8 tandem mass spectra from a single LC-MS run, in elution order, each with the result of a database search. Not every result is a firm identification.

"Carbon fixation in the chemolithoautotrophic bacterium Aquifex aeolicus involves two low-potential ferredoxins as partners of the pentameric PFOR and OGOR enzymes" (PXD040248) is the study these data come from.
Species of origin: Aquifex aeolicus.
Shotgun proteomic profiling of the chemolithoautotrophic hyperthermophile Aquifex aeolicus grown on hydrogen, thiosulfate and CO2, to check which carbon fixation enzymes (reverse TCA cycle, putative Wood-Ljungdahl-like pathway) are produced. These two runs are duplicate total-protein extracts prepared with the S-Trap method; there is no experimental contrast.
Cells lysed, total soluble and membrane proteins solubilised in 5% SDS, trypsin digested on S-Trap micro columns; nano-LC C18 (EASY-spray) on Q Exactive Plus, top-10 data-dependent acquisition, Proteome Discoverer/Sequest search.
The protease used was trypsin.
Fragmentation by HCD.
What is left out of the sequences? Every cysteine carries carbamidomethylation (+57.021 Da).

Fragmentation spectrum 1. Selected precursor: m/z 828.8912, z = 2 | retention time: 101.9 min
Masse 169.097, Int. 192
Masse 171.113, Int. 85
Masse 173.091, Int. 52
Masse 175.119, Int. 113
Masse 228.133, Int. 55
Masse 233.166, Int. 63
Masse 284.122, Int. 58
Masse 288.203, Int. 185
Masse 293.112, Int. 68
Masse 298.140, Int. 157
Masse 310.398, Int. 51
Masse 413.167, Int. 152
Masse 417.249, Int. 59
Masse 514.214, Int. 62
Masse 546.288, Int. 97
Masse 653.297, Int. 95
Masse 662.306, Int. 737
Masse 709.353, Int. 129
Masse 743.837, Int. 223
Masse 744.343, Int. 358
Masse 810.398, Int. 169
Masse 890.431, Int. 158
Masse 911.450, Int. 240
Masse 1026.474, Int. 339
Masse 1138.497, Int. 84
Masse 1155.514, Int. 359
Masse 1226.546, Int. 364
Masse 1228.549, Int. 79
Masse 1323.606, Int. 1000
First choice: GIYPAEDTTYEELR
Posterior probability: 0.99
Could also be: none in contention
PTMs: none
Formula: C73H109N17O27
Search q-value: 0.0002
Observed mass: 1655.768 Da
Marked peaks:
175.119: y1+ +R
288.203: y2+ +L
417.249: y3+ +E
546.288: y4+ +E
709.353: y5+ +Y
810.398: y6+ +T
911.450: y7+ +T
1026.474: y8+ +D
1155.514: y9+ +E
1226.546: y10+ +A
1323.606: y11+ +P
662.306: y11++
743.837: y12++ +Y
171.113: b2+ +GI
1138.497: y9-NH3+
653.297: y11-H2O++
169.097: int(PA)
293.112: int(YE)
298.140: int(PAE)
413.167: int(PAED)
514.214: int(PAEDT)
744.343: y12++ 13C

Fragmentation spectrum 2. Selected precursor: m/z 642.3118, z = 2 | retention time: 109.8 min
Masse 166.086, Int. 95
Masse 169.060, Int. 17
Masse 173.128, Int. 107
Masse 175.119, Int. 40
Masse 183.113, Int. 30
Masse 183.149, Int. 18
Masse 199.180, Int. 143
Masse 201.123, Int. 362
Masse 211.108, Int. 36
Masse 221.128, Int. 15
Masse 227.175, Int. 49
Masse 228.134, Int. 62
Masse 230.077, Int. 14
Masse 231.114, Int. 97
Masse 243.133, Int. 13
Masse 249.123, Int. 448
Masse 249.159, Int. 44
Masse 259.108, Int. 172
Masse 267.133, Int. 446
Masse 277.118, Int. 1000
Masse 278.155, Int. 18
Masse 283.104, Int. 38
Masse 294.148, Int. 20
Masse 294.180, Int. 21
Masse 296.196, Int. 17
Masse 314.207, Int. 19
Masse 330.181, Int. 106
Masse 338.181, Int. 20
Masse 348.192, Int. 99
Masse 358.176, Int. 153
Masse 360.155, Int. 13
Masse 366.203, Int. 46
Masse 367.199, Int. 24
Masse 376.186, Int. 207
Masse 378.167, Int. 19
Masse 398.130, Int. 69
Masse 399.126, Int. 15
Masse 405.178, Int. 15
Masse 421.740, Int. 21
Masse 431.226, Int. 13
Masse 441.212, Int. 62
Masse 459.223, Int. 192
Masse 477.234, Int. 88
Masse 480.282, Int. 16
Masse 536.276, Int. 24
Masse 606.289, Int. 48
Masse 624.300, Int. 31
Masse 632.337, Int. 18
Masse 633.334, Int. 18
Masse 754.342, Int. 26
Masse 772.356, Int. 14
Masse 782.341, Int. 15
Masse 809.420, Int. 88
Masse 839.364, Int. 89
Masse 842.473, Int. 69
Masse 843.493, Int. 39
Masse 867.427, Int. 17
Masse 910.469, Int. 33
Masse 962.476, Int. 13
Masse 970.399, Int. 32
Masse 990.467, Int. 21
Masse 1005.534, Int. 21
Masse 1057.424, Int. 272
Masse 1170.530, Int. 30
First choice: IISMGWEEYR
Posterior probability: 0.80
Could also be: anything else - 0.20
Observed mass: 1282.609 Da
Marked peaks:
175.119: y1+ +R
338.181: y2+ +Y
782.341: y5+ +WEE
839.364: y6+ +G
970.399: y7+ +M
1057.424: y8+ +S
1170.530: y9+ +I
227.175: b2+ +II
314.207: b3+ +S
296.196: b3-H2O+
199.180: a2+

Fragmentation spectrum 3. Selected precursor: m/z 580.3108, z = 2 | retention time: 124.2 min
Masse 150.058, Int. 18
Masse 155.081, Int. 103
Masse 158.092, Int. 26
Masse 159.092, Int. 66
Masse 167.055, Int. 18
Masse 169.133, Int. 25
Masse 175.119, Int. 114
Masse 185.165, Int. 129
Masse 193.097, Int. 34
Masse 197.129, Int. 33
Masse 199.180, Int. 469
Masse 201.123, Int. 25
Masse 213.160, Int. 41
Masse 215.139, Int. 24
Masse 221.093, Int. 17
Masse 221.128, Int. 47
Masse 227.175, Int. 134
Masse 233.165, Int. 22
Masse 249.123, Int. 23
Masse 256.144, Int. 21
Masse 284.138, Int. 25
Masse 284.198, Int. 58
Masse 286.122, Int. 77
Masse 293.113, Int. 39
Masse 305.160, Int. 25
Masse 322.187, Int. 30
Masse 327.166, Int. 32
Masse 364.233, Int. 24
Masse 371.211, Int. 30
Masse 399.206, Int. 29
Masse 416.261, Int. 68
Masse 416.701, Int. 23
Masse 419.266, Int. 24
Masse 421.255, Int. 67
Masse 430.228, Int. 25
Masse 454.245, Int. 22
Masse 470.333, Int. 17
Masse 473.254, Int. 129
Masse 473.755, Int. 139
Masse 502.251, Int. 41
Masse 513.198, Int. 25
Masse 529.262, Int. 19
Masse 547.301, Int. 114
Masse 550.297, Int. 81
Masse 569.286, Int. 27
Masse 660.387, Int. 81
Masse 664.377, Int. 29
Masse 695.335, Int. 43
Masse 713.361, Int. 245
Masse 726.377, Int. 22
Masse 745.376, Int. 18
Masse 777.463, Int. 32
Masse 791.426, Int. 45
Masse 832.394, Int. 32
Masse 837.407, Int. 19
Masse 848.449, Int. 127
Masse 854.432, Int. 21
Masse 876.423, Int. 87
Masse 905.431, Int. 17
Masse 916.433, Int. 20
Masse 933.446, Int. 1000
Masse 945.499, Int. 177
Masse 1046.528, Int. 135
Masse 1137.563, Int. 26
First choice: LLGYYEVFR
Posterior probability: 0.99
Could also be: none in contention
PTMs: none
Formula: C57H82N12O14
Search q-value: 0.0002
Observed mass: 1158.607 Da
Marked peaks:
175.119: y1+ +R
322.187: y2+ +F
421.255: y3+ +V
550.297: y4+ +E
713.361: y5+ +Y
876.423: y6+ +Y
933.446: y7+ +G
1046.528: y8+ +L
227.175: b2+ +LL
284.198: b3+ +G
158.092: y1-NH3+
305.160: y2-NH3+
199.180: a2+
193.097: int(GY-CO)
221.093: int(GY)
293.113: int(YE)
513.198: int(GYYE)

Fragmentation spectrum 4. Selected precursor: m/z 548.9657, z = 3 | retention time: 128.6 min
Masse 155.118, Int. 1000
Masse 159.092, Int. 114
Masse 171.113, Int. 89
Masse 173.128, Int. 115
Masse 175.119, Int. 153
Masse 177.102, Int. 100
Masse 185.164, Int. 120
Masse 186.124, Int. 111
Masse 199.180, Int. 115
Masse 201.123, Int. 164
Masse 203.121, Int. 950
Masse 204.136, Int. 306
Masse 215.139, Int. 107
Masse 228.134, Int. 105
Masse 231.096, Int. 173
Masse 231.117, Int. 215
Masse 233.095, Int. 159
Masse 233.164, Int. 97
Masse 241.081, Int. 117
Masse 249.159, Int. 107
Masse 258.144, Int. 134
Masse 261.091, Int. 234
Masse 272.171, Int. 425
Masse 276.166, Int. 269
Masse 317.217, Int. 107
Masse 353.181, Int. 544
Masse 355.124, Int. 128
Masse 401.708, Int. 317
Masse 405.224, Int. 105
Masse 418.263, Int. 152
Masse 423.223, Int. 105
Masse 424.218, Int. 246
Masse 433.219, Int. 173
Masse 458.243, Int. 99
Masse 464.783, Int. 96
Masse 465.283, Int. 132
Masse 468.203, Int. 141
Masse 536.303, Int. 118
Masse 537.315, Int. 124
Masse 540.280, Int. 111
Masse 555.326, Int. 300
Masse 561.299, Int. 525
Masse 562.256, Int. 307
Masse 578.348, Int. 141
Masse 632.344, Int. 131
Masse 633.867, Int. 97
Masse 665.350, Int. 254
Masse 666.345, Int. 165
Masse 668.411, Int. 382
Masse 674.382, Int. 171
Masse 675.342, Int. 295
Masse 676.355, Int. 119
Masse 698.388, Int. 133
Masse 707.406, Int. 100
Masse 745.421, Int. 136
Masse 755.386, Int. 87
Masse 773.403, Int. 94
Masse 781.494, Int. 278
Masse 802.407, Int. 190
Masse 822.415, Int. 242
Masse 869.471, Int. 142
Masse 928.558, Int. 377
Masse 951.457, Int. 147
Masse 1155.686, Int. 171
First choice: VMEEGGLFLLHTIGK isolated at M+1
Posterior probability: 0.99
Could also be: none in contention
PTMs: none
Formula: C75H122N18O21S
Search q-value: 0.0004
Observed mass: 1643.875 Da (M+1 peak)
Marked peaks:
204.136: y2+ +GK
317.217: y3+ +I
418.263: y4+ +T
555.326: y5+ +H
668.411: y6+ +L
781.494: y7+ +L
928.558: y8+ +F
464.783: y8++
1155.686: y11+ +GGL
578.348: y11++
231.117: b2+ +VM
186.124: y2-H2O+
201.123: y4-NH3++
537.315: y5-H2O+
633.867: y12-H2O++
698.388: y13-H2O++
203.121: a2+
228.134: int(GGL)
465.283: int(LLHT)

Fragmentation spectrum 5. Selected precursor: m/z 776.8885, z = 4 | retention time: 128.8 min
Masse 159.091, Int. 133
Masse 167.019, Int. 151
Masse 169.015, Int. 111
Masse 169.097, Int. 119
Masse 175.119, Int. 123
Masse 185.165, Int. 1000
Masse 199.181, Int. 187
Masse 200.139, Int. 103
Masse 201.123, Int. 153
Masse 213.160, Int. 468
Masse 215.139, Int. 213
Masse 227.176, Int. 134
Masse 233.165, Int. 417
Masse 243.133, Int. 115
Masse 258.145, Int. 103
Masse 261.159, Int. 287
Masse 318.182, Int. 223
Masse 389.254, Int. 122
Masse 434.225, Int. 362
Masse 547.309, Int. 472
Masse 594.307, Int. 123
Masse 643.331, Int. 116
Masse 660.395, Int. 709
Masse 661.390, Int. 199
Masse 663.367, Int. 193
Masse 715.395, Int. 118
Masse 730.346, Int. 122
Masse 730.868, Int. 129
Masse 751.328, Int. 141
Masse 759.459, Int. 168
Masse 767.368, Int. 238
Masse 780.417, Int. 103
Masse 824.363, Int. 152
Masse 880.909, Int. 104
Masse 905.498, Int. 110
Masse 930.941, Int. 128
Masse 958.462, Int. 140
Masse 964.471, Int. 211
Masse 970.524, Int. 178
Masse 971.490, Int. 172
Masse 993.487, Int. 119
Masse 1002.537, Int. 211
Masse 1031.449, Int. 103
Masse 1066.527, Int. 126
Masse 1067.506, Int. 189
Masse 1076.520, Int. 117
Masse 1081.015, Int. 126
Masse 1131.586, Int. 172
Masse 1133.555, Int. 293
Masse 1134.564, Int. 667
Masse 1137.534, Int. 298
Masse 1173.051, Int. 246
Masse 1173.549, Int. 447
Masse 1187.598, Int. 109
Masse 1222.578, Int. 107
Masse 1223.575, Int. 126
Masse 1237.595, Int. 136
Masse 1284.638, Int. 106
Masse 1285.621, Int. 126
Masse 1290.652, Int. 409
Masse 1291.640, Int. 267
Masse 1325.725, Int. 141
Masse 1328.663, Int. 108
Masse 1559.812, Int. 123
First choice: LVETENEMNHLPHPAFIEGDAVLISAEK isolated at M+1
Posterior probability: 0.65
Could also be: LVETEN(deam)EMNHLPHPAFIEGDAVLISAEK - 0.10; LVETENEMN(deam)HLPHPAFIEGDAVLISAEK - 0.10; anything else - 0.15
Observed mass: 3103.525 Da (M+1 peak)
Marked peaks, taking the likeliest candidate:
434.225: y4+
547.309: y5+ +I
660.395: y6+ +L
759.459: y7+ +V
1002.537: y10+ +GDA
1131.586: y11+ +E
1559.812: y15+
780.417: y15++
964.471: y26+++
213.160: b2+ +LV
1137.534: b20++
1173.051: b21++ +A
1222.578: b22++ +V
258.145: y2-H2O+
185.165: a2+
663.367: int(PHPAFI)
1173.549: b21++ 13C

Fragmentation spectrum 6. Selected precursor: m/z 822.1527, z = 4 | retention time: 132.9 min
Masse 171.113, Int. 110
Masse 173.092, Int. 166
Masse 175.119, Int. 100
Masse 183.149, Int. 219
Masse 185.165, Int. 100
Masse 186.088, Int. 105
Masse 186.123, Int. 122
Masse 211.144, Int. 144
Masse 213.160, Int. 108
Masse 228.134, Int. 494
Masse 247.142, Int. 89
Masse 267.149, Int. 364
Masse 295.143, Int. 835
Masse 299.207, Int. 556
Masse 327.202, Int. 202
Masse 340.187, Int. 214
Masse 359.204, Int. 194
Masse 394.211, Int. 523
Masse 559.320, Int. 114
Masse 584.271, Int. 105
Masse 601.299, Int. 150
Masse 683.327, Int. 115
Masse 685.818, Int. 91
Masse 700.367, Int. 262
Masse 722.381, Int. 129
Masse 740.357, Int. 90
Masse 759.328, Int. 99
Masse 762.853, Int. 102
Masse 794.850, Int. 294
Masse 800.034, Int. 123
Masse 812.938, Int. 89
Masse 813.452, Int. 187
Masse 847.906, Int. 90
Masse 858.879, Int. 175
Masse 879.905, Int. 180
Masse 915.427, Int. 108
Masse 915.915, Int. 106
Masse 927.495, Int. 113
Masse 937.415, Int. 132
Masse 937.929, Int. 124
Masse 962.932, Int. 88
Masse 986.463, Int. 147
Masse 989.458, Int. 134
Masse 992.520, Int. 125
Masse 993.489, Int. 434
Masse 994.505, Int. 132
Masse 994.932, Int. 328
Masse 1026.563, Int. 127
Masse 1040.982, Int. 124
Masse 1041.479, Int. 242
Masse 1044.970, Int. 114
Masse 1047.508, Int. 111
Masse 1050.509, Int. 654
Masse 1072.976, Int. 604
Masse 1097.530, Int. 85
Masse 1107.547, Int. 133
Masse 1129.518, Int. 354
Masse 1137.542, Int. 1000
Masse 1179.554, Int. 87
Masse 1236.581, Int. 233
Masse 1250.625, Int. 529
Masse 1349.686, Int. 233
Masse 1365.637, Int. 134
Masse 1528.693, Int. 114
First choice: LGGVPIEFNVIGVDDGIAM(ox)GHEGMHYSLPSR isolated at M+2
Posterior probability: 0.98
Could also be: none in contention
PTMs: oxidation on M19
Formula: C144H223N39O45S2
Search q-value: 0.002
Observed mass: 3284.582 Da (M+2 peak)
Marked peaks:
175.119: y1+ +R
359.204: y3+ +PS
559.320: y5+ +SL
722.381: y6+ +Y
1047.508: y9+ +GMH
685.818: y12++ +GHE
759.328: y13++ +M(ox)
794.850: y14++ +A
879.905: y16++ +GI
937.415: y17++ +D
994.932: y18++ +D
1072.976: y20++ +GV
1129.518: y21++ +I
986.463: y27+++
171.113: b2+ +LG
228.134: b3+ +G
327.202: b4+ +V
813.452: b8+
927.495: b9+ +N
1026.563: b10+ +V
762.853: y14-CH4SO++
847.906: y16-CH4SO++
962.932: y18-CH4SO++
1040.982: y20-CH4SO++
299.207: a4+
340.187: int(PIE)
601.299: int(PIEFN)
700.367: int(PIEFNV)
1041.479: y20-CH4SO++ 13C

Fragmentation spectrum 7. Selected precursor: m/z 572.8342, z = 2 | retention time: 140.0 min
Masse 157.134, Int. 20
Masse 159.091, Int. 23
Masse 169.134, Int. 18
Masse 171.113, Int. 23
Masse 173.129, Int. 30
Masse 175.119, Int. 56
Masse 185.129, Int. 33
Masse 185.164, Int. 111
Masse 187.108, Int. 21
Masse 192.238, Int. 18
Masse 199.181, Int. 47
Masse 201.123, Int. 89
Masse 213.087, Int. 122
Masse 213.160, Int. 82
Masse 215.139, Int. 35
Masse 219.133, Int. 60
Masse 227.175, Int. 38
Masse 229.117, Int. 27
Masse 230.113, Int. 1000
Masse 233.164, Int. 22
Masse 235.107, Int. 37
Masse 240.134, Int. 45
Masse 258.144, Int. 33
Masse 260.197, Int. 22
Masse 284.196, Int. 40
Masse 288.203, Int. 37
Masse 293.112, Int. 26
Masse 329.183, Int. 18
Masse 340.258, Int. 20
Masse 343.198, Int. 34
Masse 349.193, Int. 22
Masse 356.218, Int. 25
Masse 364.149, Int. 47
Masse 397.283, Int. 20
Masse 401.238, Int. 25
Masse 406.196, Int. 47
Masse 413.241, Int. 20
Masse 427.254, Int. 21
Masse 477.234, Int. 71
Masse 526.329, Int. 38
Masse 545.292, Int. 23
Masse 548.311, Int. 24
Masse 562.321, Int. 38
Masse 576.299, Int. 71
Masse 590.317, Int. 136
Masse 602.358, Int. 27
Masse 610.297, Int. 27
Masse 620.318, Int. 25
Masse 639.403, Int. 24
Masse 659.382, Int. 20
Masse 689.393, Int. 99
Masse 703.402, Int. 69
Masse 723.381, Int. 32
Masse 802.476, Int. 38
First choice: VLAYELLIPN
Posterior probability: 0.99
Could also be: none in contention
PTMs: none
Formula: C55H89N11O15
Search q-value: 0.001
Observed mass: 1143.654 Da
Marked peaks:
230.113: y2+ +PN
343.198: y3+ +I
213.160: b2+ +VL
284.196: b3+ +A
576.299: b5+ +YE
689.393: b6+ +L
802.476: b7+ +L
213.087: y2-NH3+
185.164: a2+
548.311: a5+
157.134: int(LA-CO)
185.129: int(LA)
199.181: int(LL-CO)
227.175: int(LL)
235.107: int(AY)
293.112: int(YE)
340.258: int(LLI)
356.218: int(ELL)
364.149: int(AYE)
406.196: int(YEL)
477.234: int(LAYE)

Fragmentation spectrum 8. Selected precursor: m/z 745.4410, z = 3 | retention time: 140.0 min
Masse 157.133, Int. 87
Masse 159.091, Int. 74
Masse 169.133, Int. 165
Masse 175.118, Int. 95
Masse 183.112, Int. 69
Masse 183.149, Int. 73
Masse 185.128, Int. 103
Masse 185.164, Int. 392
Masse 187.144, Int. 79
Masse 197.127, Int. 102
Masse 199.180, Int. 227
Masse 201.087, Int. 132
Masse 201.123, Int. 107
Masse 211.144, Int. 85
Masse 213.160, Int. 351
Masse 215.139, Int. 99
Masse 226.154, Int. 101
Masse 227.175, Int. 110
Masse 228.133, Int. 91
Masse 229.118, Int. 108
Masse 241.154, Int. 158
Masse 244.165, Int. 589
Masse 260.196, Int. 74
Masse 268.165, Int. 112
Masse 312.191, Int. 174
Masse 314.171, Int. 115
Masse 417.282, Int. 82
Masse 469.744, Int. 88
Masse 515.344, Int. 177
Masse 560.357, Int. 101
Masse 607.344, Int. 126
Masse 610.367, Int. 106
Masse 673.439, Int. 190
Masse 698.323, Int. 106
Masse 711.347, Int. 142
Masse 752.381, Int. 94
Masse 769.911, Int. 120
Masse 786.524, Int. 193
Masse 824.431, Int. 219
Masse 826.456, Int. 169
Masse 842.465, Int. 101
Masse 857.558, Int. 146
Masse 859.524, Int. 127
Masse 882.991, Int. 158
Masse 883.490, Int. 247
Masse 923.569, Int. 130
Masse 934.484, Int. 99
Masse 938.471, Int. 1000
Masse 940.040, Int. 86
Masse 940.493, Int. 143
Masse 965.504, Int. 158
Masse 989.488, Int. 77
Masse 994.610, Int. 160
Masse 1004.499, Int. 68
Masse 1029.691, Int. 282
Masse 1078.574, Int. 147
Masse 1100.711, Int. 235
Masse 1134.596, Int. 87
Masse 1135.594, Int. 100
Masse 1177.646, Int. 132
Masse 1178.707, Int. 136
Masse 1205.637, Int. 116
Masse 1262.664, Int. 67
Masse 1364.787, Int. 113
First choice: (fo)-VLAFHDINPVAPVHILIIPK
Posterior probability: 0.35
Could also be: anything else - 0.65
Observed mass: 2233.301 Da
Marked peaks:
244.165: y2+ +PK
417.282: y7++
1029.691: y9+ +PV
515.344: y9++
1100.711: y10+ +A
241.154: b2+ +(fo)-VL
312.191: b3+ +A
711.347: b6+ +FHD
824.431: b7+ +I
938.471: b8+ +N
469.744: b8++
1134.596: b10+ +PV
1205.637: b11+ +A
769.911: b14++ +PVH
826.456: b15++ +I
882.991: b16++ +L
226.154: y2-H2O+
213.160: a2+
157.133: int(LA-CO)
169.133: int(PV-CO)
183.149: int(IP-CO)
185.128: int(LA)
197.127: int(PV)
199.180: int(IL-CO)
201.123: int(DI-CO)
211.144: int(IP)
227.175: int(IL)
228.133: int(IN)
229.118: int(DI)
268.165: int(PVA)
560.357: int(PVHIL)
673.439: int(PVHILI)
883.490: b16++ 13C
1135.594: b10+ 13C